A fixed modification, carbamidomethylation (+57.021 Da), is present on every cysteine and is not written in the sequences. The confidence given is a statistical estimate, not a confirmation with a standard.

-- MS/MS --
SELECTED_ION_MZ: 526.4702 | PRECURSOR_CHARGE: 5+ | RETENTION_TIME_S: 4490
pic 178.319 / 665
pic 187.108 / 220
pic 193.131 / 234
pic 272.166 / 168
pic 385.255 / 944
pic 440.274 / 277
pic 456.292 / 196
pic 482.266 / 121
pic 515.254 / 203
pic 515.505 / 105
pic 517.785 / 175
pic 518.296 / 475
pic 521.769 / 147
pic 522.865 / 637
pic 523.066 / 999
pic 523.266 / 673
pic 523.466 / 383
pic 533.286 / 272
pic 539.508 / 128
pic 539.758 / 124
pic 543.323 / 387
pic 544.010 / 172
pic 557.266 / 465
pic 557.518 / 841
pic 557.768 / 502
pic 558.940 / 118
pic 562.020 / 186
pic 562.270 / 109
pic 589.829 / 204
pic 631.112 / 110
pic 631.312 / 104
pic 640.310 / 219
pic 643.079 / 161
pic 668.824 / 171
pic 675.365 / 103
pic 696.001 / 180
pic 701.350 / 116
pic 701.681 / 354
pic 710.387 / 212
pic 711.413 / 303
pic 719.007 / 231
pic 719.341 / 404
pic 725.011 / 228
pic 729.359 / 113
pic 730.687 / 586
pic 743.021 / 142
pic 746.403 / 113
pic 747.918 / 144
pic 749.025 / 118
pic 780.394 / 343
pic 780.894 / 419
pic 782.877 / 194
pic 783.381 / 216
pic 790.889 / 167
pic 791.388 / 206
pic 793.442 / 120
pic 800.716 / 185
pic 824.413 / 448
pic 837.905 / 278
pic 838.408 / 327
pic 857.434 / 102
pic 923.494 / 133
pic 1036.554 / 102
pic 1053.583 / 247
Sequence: VLDTHKEPQLDEHDLPSMSAPLR [99%]
Monoisotopic mass: 2627.3014 Da; Mass error: +5.0 ppm; Matched intensity: 58%; Cleavages seen: 12 of 22; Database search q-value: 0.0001; Observed mass: 2627.315 Da; Order taken from the database: D3-K6, E7-Q9, E12-H13, L15-M18, P21-L22
Matched peaks: 193.13 is y3^2+, 272.17 is y5^2+, 385.26 is y3, 440.27 is z4, 456.29 is y4, 522.87 is prec-18^5+, 523.07 is prec-17^5+, 523.27 is prec-17^5+ M+1, 523.47 is prec-17^5+ M+2, 533.29 is c9^2+, 543.32 is y5, 558.94 is c14^3+, 589.83 is c10^2+, 640.31 is z17^3+, 668.82 is z12^2+, 696.00 is b18^3+, 701.68 is c18^3+, 711.41 is c6, 725.01 is b19^3+, 730.69 is c19^3+, 780.39 is c13^2+, 780.89 is c13^2+ M+1, 782.88 is z14^2+, 783.38 is z14^2+ M+1, 790.89 is y14^2+, 791.39 is y14^2+ M+1, 800.72 is z21^3+, 824.41 is c22^3+, 837.91 is c14^2+, 838.41 is z22^3+

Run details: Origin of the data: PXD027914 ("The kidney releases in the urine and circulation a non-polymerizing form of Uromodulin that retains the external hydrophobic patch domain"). Sample details: organism: Homo sapiens; method: Orbitrap Fusion Lumos, trypsin digest, EThcD. Protein cleavage by trypsin. Tandem mass spectra were obtained by EThcD.